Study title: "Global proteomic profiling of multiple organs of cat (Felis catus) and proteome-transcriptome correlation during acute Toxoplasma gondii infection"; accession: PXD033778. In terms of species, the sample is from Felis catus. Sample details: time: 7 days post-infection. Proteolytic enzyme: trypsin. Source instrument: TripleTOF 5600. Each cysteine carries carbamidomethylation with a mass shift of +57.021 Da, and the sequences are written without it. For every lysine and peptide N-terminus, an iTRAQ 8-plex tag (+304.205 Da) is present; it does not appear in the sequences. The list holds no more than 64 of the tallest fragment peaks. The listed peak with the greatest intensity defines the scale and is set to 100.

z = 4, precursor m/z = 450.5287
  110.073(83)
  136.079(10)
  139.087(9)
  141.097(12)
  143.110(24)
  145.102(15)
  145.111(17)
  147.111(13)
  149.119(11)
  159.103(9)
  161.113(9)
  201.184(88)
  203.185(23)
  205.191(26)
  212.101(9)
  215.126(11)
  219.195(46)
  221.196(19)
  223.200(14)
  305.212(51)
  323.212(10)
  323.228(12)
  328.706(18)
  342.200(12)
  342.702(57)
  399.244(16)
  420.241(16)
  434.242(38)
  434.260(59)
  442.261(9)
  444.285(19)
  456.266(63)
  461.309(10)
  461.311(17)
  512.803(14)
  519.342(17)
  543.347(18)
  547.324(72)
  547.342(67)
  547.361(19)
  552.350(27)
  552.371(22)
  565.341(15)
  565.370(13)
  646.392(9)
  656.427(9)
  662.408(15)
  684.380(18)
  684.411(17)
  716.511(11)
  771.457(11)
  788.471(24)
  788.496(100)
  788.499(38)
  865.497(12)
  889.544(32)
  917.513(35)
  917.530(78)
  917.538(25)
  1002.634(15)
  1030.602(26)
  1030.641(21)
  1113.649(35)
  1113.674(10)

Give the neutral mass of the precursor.
Applying (m/z − 1.00728) × 4 yields 1798.086 Da.

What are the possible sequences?
ELHINLIPNK
Match probability: 0.99

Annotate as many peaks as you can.
imm. H at 110.073 | whole tag at 305.212 | b3++ at 342.702 | b4++ at 399.244 | b1 at 434.260 | b5++ at 456.266 | b6++ at 512.803 | a2 at 519.342 | b2 at 547.342 | y2 at 565.370 | y3 at 662.408 | b3 at 684.411 | y6 at 1002.634

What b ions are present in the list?
b1, b2, b3, b4, b5 and b6.

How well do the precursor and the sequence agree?
The m/z calculates to 450.5304, so the error is -3.8 ppm.

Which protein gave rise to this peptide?
Heat shock protein 90 alpha family class A member 1 (HSP90AA1, A0ABI7XXT9), residues 130 to 139.

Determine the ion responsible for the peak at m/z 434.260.
The signal at m/z 434.260 is annotated b1: the first residue (E), charge 1+.